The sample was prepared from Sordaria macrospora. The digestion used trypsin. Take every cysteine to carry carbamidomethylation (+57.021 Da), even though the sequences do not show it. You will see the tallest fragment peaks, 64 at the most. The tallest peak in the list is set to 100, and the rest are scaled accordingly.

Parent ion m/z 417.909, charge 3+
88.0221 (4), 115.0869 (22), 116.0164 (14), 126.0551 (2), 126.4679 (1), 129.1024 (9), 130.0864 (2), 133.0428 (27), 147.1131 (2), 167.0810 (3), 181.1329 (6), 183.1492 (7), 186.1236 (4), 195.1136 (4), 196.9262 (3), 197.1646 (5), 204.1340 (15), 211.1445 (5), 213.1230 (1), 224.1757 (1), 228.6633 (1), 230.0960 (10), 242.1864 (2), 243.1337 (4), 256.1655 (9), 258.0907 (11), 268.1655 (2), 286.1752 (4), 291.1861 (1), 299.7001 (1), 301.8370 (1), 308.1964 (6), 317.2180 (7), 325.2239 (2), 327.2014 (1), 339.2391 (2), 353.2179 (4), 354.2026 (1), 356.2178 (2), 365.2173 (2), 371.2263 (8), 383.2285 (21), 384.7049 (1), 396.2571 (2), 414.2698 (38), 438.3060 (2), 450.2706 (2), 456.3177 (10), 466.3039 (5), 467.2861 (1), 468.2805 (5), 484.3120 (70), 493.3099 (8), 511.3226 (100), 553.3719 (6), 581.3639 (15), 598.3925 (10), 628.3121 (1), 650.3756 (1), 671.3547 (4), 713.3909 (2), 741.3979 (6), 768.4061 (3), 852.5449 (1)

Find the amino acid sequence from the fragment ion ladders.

The 3+ precursor ion, m/z 417.909, has neutral mass 1250.705 Da.

Stepping through the y ions from the C-terminus, beginning from water plus a proton (19.018):
y1 147.1131: +128.0953 = K
y2 204.1340: +57.0209 = G
y3 317.2180: +113.0840 = L/I
y4 414.2698: +97.0518 = P
y5 511.3226: +97.0528 = P
y6 671.3547: +160.0321 = C(+57.02)
y7 768.4061: +97.0514 = P
From: last y ion; to: whole peptide (MH+); difference: 483.31 = residues not identified by this step

b-ion series, N-terminus onward, starting at 1.007 (a proton):
b2 242.1864: +241.1791 = maybe K + L/I; order not shown
b3 371.2263: +129.0399 = E
b4 484.3120: +113.0857 = L/I
b5 581.3639: +97.0519 = P
b6 741.3979: +160.0340 = C(+57.02)

Result: (241.1791 Da)ELPCPPLGK, incomplete where a mass is shown. L stands for leucine or isoleucine, which have the same mass.

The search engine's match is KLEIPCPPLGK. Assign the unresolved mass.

241.1791: KL, 241.179 by calculation
Whole peptide: calculated 1250.706 Da, measured 1250.705.

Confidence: high
Ion assignments: y1 (147.1131); y2 (204.1340); y3 (317.2180); y4 (414.2698); y5 (511.3226); y5^2+ (256.1655); y6 (671.3547); y7 (768.4061); y7^2+ (384.7049); b2 (242.1864); b3 (371.2263); b4 (484.3120); b5 (581.3639); b5^2+ (291.1861); b6 (741.3979); y1-H2O (129.1024); y1-NH3 (130.0864); y2-H2O (186.1236); y4-H2O (396.2571); b2-H2O (224.1757); b3-H2O (353.2179); b3-NH3 (354.2026); b4-H2O (466.3039); b4-NH3 (467.2861); a4 (456.3177); a5 (553.3719); internal IP-CO (183.1492); internal PP (195.1136); internal IP (211.1445); internal PC-CO (230.0960); internal LE (243.1337); internal PC (258.0907); internal PLG (268.1655); internal PPL (308.1964); internal LEI (356.2178); internal PPLG (365.2173); C(cam) immonium (133.0428)